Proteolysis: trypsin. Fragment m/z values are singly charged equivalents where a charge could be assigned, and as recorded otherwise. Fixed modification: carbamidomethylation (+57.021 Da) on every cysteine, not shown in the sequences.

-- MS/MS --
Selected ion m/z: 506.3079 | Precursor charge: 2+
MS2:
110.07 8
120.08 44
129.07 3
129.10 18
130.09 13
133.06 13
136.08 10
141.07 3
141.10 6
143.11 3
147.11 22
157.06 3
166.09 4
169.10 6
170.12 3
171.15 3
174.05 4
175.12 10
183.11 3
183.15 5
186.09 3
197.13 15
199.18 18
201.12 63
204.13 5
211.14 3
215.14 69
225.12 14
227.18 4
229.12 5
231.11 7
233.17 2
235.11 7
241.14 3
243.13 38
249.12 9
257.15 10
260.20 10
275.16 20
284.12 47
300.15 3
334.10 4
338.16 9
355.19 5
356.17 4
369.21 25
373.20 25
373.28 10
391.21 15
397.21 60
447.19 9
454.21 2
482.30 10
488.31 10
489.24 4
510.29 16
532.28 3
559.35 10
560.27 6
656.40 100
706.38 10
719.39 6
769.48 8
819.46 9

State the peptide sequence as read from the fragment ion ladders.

Precursor (2+) at m/z 506.3079: neutral mass 1010.601 Da.

Beginning at water plus a proton (19.018), read the y ions from the C-terminus:
y1 147.11: +128.09 = K
y2 260.20: +113.09 = L/I
y3 373.28: +113.08 = L/I
y4 488.31: +115.03 = D
y5 559.35: +71.04 = A
y6 656.40: +97.05 = P
y7 769.48: +113.08 = L/I
Step from the last y ion to MH+: 242.13 = possibly E + L/I, or K + N

Partial sequence: {242.13}LPADLLK. L is written for L/I.

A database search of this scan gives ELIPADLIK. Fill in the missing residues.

242.13 = EL (calculated 242.127)
Its calculated mass is 1010.601 Da, and the precursor gives 1010.601.

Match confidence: 99%
Identified fragments: y1-18 (129.10), y1-17 (130.09), y1 (147.11), a2 (215.14), b2-18 (225.12), b2 (243.13), y2 (260.20), internal PAD (284.12), internal ADL (300.15), y3 (373.28), internal IPAD (397.21), y4 (488.31), internal PADLI (510.29), y5 (559.35), y6 (656.40), y7 (769.48)